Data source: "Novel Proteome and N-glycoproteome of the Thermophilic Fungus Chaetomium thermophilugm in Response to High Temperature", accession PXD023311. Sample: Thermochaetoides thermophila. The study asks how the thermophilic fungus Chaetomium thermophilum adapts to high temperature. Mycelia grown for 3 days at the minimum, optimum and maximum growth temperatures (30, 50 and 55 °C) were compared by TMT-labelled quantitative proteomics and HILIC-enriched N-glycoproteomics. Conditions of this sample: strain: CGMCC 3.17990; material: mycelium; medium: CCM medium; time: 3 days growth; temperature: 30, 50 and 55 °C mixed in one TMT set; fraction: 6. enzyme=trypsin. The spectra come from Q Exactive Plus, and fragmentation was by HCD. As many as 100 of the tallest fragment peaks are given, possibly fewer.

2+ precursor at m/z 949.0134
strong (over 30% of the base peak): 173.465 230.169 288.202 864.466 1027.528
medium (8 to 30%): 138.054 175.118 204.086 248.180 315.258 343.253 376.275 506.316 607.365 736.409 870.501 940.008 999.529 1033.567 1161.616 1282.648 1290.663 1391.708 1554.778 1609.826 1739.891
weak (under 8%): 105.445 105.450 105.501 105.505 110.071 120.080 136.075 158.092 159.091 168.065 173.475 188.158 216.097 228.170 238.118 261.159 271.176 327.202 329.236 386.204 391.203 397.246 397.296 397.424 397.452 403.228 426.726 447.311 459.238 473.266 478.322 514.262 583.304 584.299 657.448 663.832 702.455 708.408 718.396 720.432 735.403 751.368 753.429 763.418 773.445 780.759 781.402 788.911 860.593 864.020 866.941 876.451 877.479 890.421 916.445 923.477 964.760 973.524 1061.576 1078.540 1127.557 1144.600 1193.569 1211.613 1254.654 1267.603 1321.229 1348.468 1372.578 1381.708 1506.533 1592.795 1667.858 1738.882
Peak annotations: [(175.118, "y(1) +R"), (288.202, "y(2) +L"), (403.228, "y(3) +D"), (773.445, "y(7)"), (870.501, "y(8) +P"), (1033.567, "y(9) +Y"), (1161.616, "y(10) +Q"), (1290.663, "y(11) +E"), (1391.708, "y(12) +T"), (1554.778, "y(13) +Y"), (343.253, "b(1) +(tmt)-L"), (506.316, "b(2) +Y"), (607.365, "b(3) +T"), (736.409, "b(4) +E"), (864.466, "b(5) +Q"), (1027.528, "b(6) +Y"), (1211.613, "b(8) +PS"), (1282.648, "b(9) +A"), (1381.708, "b(10) +V"), (1609.826, "b(12) +LD"), (158.092, "y(1)-NH3"), (271.176, "y(2)-NH3"), (386.204, "y(3)-NH3"), (1144.600, "y(10)-NH3"), (718.396, "b(4)-H2O"), (1592.795, "b(12)-NH3"), (315.258, "a(1)"), (478.322, "a(2)"), (708.408, "a(4)"), (999.529, "a(6)"), (1254.654, "a(9)"), (940.008, "prec-H2O²⁺"), (583.304, "internal PSAVLD"), (136.075, "Y immonium"), (230.169, "cleaved tag")]
Top hit: (tmt)-LYTEQYPSAVLDLR
Certainty: 0.99
Runners-up: none
Modified residues: a TMT 6/10/11-plex tag on the N-terminus | Precursor mass error: -3.9 ppm | Intensity explained: 63% | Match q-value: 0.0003 | Taxon: Chaetomium thermophilum | Order not fixed by the main ion series: none